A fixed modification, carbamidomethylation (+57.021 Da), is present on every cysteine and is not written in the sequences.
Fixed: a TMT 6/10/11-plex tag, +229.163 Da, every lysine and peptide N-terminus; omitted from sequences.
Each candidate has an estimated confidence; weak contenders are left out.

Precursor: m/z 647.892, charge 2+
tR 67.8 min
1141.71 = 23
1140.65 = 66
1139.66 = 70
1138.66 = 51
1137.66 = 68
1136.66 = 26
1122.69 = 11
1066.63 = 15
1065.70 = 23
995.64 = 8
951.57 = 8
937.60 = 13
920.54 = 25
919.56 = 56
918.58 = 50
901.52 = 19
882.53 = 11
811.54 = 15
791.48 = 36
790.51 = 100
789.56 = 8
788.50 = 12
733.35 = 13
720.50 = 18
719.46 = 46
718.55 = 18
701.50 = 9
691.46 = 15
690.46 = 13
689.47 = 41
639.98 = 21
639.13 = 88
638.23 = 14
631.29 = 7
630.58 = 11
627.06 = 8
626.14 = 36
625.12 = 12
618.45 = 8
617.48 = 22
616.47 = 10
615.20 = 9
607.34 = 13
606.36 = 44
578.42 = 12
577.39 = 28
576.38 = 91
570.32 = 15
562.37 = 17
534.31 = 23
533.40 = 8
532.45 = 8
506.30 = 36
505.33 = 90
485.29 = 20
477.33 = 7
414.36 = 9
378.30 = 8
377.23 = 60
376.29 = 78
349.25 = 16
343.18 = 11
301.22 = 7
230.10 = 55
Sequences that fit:
#1 FQTLAEK 99%
Mods: only the fixed ones
Monoisotopic mass: 1293.7698 Da
Intensity explained: 49%
Measured neutral mass: 1293.769 Da
Order not fixed by the main ion series: A5-E6
Marked peaks:
376.29,y1
576.38,y3
689.47,y4
790.51,y5
918.58,y6
606.36,b3
719.46,b4
919.56,b6
701.50,b4-H2O
349.25,a1
477.33,a2
691.46,a4
505.33,y2 or b2
901.52,b6-H2O or y6-NH3
639.13,precursor-H2O^2+
577.39,y3 isotope
607.34,b3 isotope
690.46,y4 isotope
720.50,b4 isotope
791.48,y5 isotope
920.54,b6 isotope

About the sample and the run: organism=Synechococcus elongatus PCC 7942 = FACHB-805. Recorded for this sample: strain: PCC 7942; time: dusk; extract: insoluble pellet fraction. Cleaved with trypsin. Tandem mass spectra were obtained on Orbitrap Fusion Lumos by means of CID fragmentation. Fragment tolerance: 0.5 m/z.